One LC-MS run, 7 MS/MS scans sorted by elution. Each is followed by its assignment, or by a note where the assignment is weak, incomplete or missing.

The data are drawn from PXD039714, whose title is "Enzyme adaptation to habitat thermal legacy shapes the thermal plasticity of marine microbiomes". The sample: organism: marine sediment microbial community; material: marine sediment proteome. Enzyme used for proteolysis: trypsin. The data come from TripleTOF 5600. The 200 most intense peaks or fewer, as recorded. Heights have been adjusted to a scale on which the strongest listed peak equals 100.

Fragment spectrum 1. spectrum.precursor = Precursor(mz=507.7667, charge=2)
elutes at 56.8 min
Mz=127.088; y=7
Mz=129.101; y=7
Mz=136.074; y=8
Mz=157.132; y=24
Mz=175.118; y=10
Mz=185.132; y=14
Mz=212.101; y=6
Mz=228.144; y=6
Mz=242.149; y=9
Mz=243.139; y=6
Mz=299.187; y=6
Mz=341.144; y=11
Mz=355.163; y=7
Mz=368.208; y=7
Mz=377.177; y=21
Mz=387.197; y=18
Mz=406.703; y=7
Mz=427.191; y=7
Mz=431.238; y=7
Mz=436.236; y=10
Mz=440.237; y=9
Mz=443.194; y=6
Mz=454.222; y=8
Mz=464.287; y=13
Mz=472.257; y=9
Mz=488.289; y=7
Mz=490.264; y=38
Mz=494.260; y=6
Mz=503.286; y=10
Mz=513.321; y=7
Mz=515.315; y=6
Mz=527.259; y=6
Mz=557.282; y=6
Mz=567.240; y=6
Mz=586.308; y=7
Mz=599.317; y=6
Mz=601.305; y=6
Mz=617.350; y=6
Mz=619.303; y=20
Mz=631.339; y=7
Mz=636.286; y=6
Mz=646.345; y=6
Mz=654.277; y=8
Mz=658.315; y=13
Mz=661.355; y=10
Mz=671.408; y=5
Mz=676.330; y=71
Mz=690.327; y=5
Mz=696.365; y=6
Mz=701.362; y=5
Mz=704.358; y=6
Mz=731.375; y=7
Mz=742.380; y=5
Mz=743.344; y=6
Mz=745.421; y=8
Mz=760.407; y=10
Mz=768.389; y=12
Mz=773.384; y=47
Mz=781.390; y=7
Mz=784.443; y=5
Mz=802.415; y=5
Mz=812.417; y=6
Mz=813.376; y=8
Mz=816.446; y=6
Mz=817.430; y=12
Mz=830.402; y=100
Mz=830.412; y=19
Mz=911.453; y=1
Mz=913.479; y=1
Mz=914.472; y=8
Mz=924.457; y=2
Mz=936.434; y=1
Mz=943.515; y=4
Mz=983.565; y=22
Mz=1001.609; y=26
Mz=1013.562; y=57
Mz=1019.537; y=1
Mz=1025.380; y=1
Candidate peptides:
* ALGPGELSDR	fairly confident
Cleavages seen: 7 of 9
Precursor neutral mass: 1013.519 Da
Fragment matches:
157.13,a2
175.12,y1
185.13,b2
242.15,b3
341.14,int(GPGE)
377.18,y3
387.20,y7^2+
406.70,y8-18^2+
472.26,y4-18
490.26,y4
601.31,y5-18
619.30,y5
658.32,y6-18
676.33,y6
773.38,y7
813.38,y8-17
830.40,y8

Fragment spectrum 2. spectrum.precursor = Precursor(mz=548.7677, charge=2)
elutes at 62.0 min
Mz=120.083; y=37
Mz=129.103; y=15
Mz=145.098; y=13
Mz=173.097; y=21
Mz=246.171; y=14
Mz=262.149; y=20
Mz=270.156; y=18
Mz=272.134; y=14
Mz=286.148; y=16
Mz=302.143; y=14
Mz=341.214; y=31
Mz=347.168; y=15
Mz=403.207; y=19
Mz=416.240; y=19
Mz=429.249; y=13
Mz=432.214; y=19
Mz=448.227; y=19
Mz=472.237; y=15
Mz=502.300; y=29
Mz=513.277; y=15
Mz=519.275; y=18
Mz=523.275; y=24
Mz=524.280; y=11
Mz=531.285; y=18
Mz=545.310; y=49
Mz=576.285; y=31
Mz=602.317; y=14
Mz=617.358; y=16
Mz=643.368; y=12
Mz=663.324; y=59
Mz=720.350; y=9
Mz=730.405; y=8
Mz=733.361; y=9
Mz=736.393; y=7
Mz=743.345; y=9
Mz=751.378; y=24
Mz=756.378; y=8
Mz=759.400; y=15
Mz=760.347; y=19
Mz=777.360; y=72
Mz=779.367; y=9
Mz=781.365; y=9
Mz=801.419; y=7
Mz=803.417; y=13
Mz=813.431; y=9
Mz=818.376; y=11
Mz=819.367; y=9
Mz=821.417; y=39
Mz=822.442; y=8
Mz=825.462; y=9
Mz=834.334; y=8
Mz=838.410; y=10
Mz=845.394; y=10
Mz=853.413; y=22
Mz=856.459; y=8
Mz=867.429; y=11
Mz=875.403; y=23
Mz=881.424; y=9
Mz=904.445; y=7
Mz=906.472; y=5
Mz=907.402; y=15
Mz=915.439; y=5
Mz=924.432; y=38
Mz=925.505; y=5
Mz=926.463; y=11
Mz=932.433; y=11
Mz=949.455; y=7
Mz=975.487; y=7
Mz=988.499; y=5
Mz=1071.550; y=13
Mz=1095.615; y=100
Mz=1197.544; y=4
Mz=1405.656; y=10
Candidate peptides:
* ATFNSGAWSR	fairly confident
Cleavages seen: 7 of 9
Precursor neutral mass: 1095.521 Da
Fragment matches:
120.08,imm. F
145.10,a2
262.15,y2
302.14,b3-18
448.23,y3
519.28,y4
576.29,y5
663.32,y6
760.35,y7-17
777.36,y7
907.40,y8-17
924.43,y8

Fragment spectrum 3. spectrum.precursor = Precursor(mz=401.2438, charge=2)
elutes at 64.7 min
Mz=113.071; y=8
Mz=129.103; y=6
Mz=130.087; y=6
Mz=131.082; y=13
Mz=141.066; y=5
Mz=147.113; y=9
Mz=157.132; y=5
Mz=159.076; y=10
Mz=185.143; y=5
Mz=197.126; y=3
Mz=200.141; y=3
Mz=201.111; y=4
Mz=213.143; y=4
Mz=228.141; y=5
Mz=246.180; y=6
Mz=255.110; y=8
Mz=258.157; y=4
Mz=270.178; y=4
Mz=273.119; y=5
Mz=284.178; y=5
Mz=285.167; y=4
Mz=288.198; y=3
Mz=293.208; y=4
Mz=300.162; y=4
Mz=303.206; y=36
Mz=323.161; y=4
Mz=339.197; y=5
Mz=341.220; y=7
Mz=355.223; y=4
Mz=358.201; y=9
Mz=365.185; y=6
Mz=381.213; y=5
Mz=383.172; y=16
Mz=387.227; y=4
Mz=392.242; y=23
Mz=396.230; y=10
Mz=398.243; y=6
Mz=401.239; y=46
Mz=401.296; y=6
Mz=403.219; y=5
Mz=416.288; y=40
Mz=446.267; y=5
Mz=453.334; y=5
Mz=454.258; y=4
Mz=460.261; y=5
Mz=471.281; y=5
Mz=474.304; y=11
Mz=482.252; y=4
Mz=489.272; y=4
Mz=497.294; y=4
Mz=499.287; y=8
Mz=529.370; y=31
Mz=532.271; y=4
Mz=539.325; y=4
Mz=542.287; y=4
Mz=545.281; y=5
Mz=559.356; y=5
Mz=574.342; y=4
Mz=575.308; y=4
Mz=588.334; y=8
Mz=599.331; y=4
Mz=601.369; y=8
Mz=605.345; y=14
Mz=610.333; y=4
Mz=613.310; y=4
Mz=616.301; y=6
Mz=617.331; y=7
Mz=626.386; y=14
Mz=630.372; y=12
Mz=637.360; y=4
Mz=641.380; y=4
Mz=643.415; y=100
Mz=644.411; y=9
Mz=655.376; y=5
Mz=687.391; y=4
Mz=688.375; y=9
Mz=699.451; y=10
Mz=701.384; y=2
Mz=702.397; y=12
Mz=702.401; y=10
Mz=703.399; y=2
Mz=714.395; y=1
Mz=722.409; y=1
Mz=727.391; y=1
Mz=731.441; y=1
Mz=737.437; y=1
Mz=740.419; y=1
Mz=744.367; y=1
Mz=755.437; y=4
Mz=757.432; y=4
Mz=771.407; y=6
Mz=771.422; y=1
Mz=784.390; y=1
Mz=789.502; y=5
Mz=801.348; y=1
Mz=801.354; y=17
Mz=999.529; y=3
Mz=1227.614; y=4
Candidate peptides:
* GTNLLGVK	fairly confident
Cleavages seen: 6 of 7
Precursor neutral mass: 800.473 Da
Fragment matches:
129.10,y1-18
130.09,y1-17
131.08,a2
141.07,b2-18
147.11,y1
159.08,b2
246.18,y2
255.11,b3-18
273.12,b3
303.21,y3
341.22,int(NLL)
392.24,parent-18^2+
398.24,int(NLLG)
416.29,y4
499.29,b5
529.37,y5
626.39,y6-17
637.36,b7-18
643.42,y6
655.38,b7

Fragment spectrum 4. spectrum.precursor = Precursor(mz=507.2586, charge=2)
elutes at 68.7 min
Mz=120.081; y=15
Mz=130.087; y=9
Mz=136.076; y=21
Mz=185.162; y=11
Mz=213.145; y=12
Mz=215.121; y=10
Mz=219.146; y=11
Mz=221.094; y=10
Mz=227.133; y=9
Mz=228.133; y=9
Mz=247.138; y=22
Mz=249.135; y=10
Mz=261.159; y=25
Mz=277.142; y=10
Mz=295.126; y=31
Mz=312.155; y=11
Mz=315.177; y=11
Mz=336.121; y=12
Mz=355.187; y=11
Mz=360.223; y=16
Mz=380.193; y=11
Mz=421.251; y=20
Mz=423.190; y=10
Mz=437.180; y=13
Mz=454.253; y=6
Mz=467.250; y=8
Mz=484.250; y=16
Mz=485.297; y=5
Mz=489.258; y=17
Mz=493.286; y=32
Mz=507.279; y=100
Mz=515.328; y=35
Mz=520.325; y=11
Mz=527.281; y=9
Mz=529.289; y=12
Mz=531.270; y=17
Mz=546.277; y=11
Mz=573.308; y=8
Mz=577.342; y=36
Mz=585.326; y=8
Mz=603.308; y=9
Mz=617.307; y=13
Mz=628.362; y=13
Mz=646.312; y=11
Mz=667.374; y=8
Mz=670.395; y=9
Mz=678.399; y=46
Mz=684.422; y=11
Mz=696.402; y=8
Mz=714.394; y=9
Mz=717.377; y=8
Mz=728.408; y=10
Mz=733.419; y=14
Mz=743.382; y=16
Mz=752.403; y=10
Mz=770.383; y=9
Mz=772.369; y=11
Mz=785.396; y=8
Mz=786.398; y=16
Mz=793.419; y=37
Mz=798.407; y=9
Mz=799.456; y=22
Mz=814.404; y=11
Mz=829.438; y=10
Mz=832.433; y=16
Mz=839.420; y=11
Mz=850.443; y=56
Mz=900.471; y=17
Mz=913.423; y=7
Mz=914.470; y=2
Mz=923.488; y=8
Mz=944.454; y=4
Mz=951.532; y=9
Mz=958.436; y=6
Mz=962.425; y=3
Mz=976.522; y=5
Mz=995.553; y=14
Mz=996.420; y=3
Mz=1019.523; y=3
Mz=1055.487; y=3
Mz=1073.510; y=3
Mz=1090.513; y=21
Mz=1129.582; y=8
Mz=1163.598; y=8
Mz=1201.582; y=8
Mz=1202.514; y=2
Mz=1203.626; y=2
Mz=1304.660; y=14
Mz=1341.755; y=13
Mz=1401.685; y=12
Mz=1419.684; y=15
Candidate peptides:
* YGDTGVFVR	fairly confident
Cleavages seen: 6 of 8
Precursor neutral mass: 1012.503 Da
Fragment matches:
120.08,imm. F
136.08,imm. Y
221.09,b2
336.12,b3
421.25,y3
520.33,y4
577.34,y5
678.40,y6
793.42,y7
832.43,y8-18
850.44,y8

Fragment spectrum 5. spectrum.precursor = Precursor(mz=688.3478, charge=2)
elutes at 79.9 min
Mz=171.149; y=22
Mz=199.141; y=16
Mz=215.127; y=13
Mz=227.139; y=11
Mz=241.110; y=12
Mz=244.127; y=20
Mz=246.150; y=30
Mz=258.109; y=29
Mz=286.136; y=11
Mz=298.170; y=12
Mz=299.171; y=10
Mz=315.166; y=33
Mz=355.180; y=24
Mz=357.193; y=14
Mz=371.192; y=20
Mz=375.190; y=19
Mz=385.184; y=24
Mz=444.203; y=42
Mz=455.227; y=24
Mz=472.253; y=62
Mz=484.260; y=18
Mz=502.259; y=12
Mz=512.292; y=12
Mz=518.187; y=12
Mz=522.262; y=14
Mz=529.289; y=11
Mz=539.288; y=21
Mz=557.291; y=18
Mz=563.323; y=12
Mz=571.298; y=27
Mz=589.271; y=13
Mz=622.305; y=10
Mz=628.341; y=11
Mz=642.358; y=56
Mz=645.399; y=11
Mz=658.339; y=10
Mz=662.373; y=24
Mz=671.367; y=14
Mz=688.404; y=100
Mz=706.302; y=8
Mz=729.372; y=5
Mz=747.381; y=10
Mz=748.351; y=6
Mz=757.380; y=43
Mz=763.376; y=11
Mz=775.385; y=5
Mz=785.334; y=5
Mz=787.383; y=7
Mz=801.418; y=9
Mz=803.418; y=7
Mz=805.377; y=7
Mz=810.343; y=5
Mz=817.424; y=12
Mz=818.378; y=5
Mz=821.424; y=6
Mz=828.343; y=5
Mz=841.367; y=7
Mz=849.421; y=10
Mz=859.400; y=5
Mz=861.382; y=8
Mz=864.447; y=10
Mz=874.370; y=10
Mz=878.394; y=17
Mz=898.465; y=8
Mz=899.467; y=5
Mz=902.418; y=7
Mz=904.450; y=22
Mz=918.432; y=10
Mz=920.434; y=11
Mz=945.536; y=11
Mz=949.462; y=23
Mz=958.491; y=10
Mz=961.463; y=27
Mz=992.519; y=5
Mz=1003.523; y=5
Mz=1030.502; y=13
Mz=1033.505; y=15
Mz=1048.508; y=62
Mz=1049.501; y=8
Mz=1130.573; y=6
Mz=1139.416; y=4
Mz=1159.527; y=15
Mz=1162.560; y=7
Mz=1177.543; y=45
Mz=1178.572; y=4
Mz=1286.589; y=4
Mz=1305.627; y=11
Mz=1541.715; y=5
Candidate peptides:
* VVESGFDAVPEAR	leaning
* VVESGFDGIPAER	doubtful
Different peptides fit this precursor.
Precursor neutral mass: 1374.681 Da
Fragment matches, assuming the first:
171.15,a2
199.14,b2
357.19,y3-18
455.23,y4-17
472.25,y4
589.27,y11^2+
642.36,y6
757.38,y7
805.38,b8
904.45,b9
961.46,y9
1030.50,y10-18
1048.51,y10
1159.53,y11-18
1177.54,y11

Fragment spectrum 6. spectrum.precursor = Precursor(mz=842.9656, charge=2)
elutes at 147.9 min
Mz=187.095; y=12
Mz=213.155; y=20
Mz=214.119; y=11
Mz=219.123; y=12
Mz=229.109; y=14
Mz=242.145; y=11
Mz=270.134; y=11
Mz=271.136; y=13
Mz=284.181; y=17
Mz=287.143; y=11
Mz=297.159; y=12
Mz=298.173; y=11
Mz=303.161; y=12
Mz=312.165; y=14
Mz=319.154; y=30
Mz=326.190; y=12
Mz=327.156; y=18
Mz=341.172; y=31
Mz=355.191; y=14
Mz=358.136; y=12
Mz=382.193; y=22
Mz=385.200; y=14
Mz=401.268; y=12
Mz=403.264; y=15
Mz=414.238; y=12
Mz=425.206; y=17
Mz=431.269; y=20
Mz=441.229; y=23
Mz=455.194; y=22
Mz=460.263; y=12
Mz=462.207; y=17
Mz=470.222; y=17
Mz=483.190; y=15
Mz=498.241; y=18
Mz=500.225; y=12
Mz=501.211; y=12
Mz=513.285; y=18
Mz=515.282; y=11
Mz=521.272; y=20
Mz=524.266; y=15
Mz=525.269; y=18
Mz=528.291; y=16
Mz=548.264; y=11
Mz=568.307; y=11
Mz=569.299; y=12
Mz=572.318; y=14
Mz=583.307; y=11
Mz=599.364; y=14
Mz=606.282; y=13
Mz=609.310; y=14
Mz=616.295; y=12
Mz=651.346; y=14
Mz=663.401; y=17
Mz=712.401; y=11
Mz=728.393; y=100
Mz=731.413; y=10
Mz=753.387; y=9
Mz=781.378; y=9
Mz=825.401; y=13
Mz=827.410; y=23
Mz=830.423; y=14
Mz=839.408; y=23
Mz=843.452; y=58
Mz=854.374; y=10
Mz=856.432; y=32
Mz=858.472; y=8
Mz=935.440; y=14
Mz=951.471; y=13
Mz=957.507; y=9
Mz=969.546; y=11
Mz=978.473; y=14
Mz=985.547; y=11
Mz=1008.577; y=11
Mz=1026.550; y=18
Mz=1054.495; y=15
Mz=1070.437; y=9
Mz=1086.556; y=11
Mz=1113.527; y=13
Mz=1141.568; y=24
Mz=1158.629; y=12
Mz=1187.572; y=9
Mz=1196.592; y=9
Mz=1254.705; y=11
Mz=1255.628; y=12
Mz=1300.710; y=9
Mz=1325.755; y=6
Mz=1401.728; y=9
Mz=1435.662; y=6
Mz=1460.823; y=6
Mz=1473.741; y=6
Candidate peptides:
* VLAFIDGIQPAQIDGK	fairly confident
Cleavages seen: 8 of 15
Precursor neutral mass: 1683.917 Da
Fragment matches:
213.16,b2
319.15,y3
414.24,y4-18
431.27,b4
728.39,y7
839.41,y8-17
969.55,y9
1026.55,y10
1141.57,y11
1401.73,y13

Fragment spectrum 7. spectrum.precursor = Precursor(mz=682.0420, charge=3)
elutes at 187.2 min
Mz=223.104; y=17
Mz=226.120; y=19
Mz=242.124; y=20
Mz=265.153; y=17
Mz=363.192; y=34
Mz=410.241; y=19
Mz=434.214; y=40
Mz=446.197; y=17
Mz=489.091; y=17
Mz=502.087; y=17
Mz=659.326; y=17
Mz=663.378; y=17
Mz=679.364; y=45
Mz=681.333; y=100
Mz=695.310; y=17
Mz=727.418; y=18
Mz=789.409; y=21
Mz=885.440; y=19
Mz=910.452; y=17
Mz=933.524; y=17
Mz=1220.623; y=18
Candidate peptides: unidentified
Precursor neutral mass: 2043.104 Da